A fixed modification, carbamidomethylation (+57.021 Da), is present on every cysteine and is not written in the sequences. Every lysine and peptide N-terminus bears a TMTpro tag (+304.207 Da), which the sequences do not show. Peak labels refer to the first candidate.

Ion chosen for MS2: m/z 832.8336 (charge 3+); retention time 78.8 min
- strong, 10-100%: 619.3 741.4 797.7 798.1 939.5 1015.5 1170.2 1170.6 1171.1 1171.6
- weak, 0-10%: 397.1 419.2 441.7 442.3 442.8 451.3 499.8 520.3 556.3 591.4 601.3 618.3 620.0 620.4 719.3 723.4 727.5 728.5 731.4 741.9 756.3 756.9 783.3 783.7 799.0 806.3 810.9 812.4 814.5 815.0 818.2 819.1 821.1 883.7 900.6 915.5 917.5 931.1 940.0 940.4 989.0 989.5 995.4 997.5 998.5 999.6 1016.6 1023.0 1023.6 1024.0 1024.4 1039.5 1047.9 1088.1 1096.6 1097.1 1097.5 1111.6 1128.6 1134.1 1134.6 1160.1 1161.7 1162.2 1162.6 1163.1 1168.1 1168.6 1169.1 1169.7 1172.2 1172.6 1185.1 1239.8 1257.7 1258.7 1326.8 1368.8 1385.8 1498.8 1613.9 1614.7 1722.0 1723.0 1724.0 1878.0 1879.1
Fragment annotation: 451.3 y1 | 883.7 y2 | 442.3 y2++ | 741.4 y7++ | 939.5 y11++ | 989.0 y12++ | 1039.5 y13++ | 520.3 b2 | 619.3 b3 | 1015.5 b7 | 1128.6 b8 | 1257.7 b9 | 1613.9 b12 | 1023.6 b13++ | 601.3 b3-H2O | 1016.6 b7 isotope | 1258.7 b9 isotope | 1614.7 b12 isotope
Likeliest peptide: NTVPLADLEQIDKK
ID confidence: 99%
PTMs: only the fixed ones
Chemical formula: C93[13C]21H193N21[15N]6O33
Calculated mass: 2495.4781 Da
Error: +0.4 ppm
Share of listed intensity explained: 20%
Taxon: Streptomyces formicae
Measured neutral mass: 2495.479 Da
Stretches of unproven order: P4-D7, Q10-D12

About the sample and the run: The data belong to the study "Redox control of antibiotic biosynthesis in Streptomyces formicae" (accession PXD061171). This sample is of Streptomyces formicae origin. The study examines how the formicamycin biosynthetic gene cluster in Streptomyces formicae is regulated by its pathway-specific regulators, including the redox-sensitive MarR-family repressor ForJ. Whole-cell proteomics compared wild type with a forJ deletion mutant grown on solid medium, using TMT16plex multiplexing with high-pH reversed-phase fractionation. The sample: material: whole-cell biomass; medium: SFM agar; time: 5 days growth. Peptides were generated by digestion with trypsin. Data were collected with CID fragmentation on Orbitrap Eclipse. Low-resolution MS/MS; allow 0.5 m/z on fragment masses.